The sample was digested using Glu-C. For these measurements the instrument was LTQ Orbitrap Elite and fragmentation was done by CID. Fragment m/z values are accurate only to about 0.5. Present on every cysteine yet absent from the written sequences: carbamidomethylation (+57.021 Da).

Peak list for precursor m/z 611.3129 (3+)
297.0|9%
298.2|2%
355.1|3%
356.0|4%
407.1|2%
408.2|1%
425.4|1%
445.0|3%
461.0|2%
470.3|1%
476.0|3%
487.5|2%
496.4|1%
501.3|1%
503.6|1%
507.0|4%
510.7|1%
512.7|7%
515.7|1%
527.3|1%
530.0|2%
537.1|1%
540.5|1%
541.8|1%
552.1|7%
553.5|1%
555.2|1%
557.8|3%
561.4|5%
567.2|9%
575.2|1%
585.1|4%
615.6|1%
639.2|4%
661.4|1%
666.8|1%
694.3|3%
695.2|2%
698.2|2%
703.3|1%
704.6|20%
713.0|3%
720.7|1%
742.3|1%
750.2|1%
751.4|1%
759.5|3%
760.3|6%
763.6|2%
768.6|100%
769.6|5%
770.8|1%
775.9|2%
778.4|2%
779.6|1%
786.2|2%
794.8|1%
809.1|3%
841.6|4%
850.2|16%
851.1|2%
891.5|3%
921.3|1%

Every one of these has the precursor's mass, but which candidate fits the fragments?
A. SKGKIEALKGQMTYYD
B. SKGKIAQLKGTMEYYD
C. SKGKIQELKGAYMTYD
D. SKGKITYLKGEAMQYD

D, namely SKGKITYLKGEAMQYD.

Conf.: 0.99
Peak identities: 297.0 -> y2 | 809.1 -> y14++ | 891.5 -> b8 | 704.6 -> b13++ | 768.6 -> b14++ | 850.2 -> b15++ | 567.2 -> b15+++